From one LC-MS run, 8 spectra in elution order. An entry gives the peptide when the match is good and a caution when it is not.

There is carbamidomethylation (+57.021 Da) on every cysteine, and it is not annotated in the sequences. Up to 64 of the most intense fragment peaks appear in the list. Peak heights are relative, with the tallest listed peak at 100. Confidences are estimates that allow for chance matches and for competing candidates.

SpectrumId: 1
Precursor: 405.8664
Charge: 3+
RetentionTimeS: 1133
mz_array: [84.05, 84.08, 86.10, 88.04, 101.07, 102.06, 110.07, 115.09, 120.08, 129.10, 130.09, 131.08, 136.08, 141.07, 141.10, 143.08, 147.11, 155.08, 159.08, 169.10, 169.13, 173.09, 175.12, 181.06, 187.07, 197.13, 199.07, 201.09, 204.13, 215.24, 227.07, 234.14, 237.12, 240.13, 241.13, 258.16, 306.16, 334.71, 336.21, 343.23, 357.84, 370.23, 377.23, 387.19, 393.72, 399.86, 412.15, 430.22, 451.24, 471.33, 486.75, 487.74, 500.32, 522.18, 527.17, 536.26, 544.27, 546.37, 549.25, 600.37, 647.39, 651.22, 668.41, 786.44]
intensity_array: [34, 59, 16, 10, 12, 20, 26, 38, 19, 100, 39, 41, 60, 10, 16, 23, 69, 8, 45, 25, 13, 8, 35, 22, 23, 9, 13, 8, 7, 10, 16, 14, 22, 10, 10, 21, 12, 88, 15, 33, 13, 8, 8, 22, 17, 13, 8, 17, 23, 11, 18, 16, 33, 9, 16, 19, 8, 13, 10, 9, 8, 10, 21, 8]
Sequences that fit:
  QDADDAEKPVK 0.99
Protein match: Transmembrane protein (Esi_0454_0016, D7G1P1)
Order not fixed by the main ion series: P9-V10
Annotated peaks: 84.05 imm(E-H2O) | 84.08 imm(K-NH3) | 88.04 imm(D) | 101.07 a1 | 102.06 imm(E) | 129.10 y1-H2O | 130.09 y1-NH3 | 147.11 y1 | 227.07 b2-NH3 | 336.21 y6(2+) | 343.23 y3 | 393.72 y7(2+) | 399.86 prec-H2O(3+) | 412.15 b4-H2O | 451.24 y8(2+) | 471.33 y4 | 486.75 y9(2+) | 527.17 b5-H2O | 544.27 y10(2+) | 600.37 y5 | 786.44 y7

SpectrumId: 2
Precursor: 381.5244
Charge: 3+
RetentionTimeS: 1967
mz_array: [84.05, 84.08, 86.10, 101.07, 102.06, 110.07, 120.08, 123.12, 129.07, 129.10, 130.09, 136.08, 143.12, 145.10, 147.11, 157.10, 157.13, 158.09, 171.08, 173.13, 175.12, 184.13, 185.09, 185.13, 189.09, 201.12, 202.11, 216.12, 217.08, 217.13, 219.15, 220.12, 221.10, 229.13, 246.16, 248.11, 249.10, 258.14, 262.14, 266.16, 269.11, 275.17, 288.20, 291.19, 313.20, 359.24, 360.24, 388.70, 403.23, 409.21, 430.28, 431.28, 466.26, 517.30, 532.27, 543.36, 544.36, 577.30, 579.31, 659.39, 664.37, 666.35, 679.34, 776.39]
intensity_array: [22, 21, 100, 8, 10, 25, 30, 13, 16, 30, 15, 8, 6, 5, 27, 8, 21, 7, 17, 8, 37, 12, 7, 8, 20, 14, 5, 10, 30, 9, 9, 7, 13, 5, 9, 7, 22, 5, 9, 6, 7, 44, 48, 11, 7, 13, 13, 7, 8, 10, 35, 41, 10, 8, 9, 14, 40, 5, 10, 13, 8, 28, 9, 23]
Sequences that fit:
  TQHPFEDLR 0.99
Protein match: aspartate--tRNA ligase (ASPRS, D7FT77)
Order not fixed by the main ion series: T1-H3
Annotated peaks: 84.05 imm(E-H2O) | 86.10 imm(L/I) | 101.07 imm(Q) | 102.06 imm(E) | 110.07 imm(H) | 120.08 imm(F) | 158.09 y1-NH3 | 175.12 y1 | 288.20 y2 | 388.70 y6(2+) | 403.23 y3 | 532.27 y4 | 679.34 y5 | 776.39 y6

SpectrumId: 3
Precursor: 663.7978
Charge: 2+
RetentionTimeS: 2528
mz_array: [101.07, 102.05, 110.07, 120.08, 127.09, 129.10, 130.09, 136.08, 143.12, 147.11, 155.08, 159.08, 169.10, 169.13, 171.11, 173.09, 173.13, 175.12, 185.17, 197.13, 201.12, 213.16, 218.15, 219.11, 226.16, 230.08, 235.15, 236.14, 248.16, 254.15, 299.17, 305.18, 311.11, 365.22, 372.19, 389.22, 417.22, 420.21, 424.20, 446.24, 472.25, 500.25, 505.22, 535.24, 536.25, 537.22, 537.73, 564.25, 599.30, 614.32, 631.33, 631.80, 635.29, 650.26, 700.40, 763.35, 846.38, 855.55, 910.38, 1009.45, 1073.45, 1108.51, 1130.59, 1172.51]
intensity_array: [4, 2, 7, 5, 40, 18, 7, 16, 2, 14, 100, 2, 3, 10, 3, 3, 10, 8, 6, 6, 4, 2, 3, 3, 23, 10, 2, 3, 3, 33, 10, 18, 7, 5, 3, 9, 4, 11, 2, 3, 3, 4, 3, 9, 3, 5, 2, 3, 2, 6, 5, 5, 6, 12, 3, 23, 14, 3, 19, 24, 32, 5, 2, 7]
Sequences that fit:
  GPVYM[Oxidation]LDDDGTK 0.99
Protein match: Mannuronan C-5-epimerase 4 (MEP4, D8LC73)
Order not fixed by the main ion series: none
Annotated peaks: 127.09 a2 | 129.10 y1-H2O | 130.09 y1-NH3 | 136.08 imm(Y) | 147.11 y1 | 155.08 b2 | 159.08 internal-GT | 169.13 internal-PV-CO | 197.13 internal-PV | 226.16 a3 | 236.14 b3-H2O | 248.16 y2 | 254.15 b3 | 305.18 y3 | 311.11 internal-YM[Oxidation] | 389.22 a4 | 417.22 b4 | 420.21 y4 | 500.25 b5-CH4SO | 505.22 y9-CH4SO(2+) | 535.24 y5 | 537.22 y9(2+) | 564.25 b5 | 631.80 prec-CH4SO(2+) | 635.29 y11(2+) | 650.26 y6 | 763.35 y7 | 846.38 y8-CH4SO | 910.38 y8 | 1009.45 y9-CH4SO | 1073.45 y9 | 1108.51 y10-CH4SO | 1172.51 y10

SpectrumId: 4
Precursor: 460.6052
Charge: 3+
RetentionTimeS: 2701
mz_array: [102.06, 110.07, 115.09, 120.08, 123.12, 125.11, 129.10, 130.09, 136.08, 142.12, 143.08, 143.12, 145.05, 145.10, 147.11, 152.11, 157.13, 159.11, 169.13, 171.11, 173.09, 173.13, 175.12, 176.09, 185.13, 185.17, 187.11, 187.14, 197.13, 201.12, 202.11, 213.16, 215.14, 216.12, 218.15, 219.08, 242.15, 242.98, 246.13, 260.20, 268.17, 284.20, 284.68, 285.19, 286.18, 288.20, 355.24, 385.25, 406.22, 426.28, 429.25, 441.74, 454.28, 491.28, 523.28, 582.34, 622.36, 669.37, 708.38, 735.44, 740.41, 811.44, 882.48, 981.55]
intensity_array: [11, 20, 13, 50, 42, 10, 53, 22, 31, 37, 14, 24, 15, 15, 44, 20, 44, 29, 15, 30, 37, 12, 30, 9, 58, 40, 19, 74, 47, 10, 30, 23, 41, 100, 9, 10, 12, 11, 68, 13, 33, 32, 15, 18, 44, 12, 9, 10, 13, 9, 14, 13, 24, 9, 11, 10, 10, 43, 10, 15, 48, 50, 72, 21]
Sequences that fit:
  LTALVAAASQGHLK 0.99
Protein match: Ankyrin repeat protein (Esi_0171_0041, D7FMW2)
Order not fixed by the main ion series: L1-T2, G11-H12
Annotated peaks: 110.07 imm(H) | 129.10 y1-H2O | 130.09 y1-NH3 | 147.11 y1 | 187.14 a2 | 197.13 b2-H2O | 215.14 b2 | 242.15 internal-VAA | 260.20 y2 | 268.17 b3-H2O | 284.20 internal-ALV | 286.18 b3 | 355.24 internal-ALVA | 385.25 internal-TALV | 406.22 y8(2+) | 441.74 y9(2+) | 454.28 y4 | 491.28 y10(2+) | 582.34 y5 | 669.37 y6 | 740.41 y7 | 811.44 y8 | 882.48 y9 | 981.55 y10

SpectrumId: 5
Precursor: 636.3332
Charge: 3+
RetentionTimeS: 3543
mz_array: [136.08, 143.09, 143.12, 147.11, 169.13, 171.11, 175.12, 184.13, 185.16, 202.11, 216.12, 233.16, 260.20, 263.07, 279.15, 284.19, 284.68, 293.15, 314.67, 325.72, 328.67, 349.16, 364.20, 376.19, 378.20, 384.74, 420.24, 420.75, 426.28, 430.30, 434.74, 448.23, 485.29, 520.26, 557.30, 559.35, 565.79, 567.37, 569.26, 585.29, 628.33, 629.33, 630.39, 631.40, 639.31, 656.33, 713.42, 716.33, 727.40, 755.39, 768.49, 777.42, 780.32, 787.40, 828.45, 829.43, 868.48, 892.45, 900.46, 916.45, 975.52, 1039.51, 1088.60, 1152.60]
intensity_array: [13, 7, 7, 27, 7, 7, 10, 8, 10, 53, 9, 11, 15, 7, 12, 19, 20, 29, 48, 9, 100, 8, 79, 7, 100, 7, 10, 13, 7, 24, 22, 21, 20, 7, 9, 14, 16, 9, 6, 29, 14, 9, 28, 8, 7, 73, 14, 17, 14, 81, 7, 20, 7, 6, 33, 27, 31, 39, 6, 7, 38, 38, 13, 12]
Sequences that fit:
  GGPHVHAVIFDM[Oxidation]AEGLIK 0.99
Protein match: carbonic anhydrase (Esi_0368_0022, D8LLJ1)
Order not fixed by the main ion series: G1-H4, G15-L16
Annotated peaks: 143.12 internal-AV-CO | 147.11 y1 | 171.11 internal-AV | 260.20 y2 | 263.07 internal-DM[Oxidation] | 293.15 b6(2+) | 328.67 b7(2+) | 349.16 b4 | 376.19 internal-IFD | 378.20 b8(2+) | 420.24 a5 | 430.30 y4 | 434.74 b9(2+) | 448.23 b5 | 520.26 y9(2+) | 557.30 a6 | 559.35 y5 | 565.79 b11(2+) | 585.29 b6 | 628.33 a7 | 630.39 y6 | 639.31 b12(2+) | 656.33 b7 | 713.42 y7-CH4SO | 727.40 a8 | 755.39 b8 | 777.42 y7 | 828.45 y8-CH4SO | 868.48 b9 | 892.45 y8 | 975.52 y9-CH4SO | 1039.51 y9 | 1088.60 y10-CH4SO | 1152.60 y10

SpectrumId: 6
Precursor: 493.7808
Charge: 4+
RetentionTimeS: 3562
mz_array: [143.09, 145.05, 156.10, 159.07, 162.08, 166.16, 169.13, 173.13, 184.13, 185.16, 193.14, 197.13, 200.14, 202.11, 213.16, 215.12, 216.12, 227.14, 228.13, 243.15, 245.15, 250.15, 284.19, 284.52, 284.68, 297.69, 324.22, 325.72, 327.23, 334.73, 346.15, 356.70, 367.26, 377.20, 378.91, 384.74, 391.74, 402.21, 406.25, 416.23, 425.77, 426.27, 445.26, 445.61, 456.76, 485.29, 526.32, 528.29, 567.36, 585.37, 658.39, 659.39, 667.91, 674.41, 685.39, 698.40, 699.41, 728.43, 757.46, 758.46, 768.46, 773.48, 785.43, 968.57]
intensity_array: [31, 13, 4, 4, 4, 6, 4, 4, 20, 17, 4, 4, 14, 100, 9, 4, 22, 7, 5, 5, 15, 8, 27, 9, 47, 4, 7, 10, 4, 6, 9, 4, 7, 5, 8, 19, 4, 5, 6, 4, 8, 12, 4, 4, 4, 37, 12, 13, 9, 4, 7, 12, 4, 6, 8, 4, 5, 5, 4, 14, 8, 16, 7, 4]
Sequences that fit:
  EKHPSLPVVSISGLPFHK 0.60
Annotated peaks: 216.12 y3(2+) | 485.29 b9-H2O(2+) | 528.29 y4 | 698.40 y6 | 785.43 y7

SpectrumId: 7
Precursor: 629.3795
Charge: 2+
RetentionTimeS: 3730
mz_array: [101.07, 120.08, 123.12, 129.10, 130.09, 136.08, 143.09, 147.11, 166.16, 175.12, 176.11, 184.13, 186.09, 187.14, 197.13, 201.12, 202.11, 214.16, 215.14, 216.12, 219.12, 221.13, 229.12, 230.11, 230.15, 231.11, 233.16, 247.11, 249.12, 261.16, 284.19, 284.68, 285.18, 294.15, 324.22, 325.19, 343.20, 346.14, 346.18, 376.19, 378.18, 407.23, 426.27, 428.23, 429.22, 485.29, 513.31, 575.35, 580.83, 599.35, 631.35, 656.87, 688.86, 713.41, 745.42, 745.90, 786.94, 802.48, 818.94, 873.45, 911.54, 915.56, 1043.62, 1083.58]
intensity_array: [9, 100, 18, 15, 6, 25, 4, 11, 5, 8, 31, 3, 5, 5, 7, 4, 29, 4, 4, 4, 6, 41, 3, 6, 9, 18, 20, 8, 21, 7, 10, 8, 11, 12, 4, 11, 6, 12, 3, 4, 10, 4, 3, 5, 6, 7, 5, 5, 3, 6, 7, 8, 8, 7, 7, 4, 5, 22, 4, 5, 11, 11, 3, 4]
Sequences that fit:
  ITQIGGISTLVR 0.90
Protein match: Hypothetical leucine rich repeat protein (Esi_0150_0020, D7FKY6)
Order not fixed by the main ion series: I1-T2, G6-I7, S8-V11
Annotated peaks: 101.07 imm(Q) | 175.12 y1 | 187.14 a2 | 197.13 b2-H2O | 215.14 b2 | 325.19 b3-H2O | 343.20 b3 | 513.31 b5 | 575.35 y5 | 802.48 y8 | 915.56 y9 | 1043.62 y10

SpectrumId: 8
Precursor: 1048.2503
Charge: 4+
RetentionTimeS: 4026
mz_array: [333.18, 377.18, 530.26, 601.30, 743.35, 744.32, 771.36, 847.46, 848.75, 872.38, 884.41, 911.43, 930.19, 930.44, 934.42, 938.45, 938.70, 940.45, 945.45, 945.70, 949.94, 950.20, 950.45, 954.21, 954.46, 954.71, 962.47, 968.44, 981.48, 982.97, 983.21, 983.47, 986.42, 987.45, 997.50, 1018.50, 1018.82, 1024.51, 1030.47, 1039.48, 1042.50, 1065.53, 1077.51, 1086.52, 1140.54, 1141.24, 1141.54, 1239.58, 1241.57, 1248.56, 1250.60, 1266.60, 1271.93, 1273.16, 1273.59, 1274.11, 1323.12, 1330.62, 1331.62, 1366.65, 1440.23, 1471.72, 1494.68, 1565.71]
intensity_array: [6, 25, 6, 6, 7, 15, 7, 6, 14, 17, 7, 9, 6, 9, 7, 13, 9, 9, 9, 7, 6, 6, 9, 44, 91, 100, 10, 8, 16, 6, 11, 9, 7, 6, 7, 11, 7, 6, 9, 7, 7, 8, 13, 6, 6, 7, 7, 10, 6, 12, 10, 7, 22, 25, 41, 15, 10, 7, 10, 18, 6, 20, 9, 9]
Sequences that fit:
  YVNPPEAYADQPLSTPTSEHLIGEEM[Oxidation]VKDDATASALADK 0.90
Protein match: Imm downregulated 15 (Esi_0008_0225, D7G761)
Order not fixed by the main ion series: Y1-N3, P5-A7, A9-Q11, P12-L13, P16-E19, H20-L21, I22-K28, A31-L36, A37-K39
Annotated peaks: 333.18 y3 | 377.18 b3 | 771.36 b7 | 847.46 y9 | 848.75 y24(3+) | 911.43 y26(3+) | 934.42 b8 | 940.45 y18(2+) | 945.45 y10-NH3 | 954.21 y36(4+) | 954.46 y36(4+)+i | 954.71 y36(4+)+2i | 962.47 y10 | 981.48 y28(3+) | 987.45 b9-H2O | 1065.53 y20(2+) | 1077.51 y11 | 1140.54 y32(3+) | 1239.58 y35(3+) | 1248.56 b11 | 1271.93 y36(3+) | 1323.12 y25(2+) | 1366.65 y26(2+) | 1471.72 y28(2+)

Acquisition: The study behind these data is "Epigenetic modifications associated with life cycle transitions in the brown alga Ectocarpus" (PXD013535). Organism(s): Ectocarpus siliculosus. The study surveys histone post-translational modifications in the brown alga Ectocarpus by mass spectrometry of gel-purified histones. It combines this census with ChIP-seq and RNA-seq of sporophyte and gametophyte generations to relate histone marks to generation-biased gene expression. The deposited runs are identification runs. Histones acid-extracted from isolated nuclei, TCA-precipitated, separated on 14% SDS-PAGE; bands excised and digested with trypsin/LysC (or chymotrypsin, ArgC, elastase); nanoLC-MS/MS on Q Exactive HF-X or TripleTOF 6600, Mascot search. Conditions of this sample: strain: Ec32; material: histones from isolated nuclei; extract: acid-extracted histones, SDS-PAGE gel band, protease digest. Proteins were digested with trypsin. MS instrument: Q Exactive HF-X | fragmentation: HCD.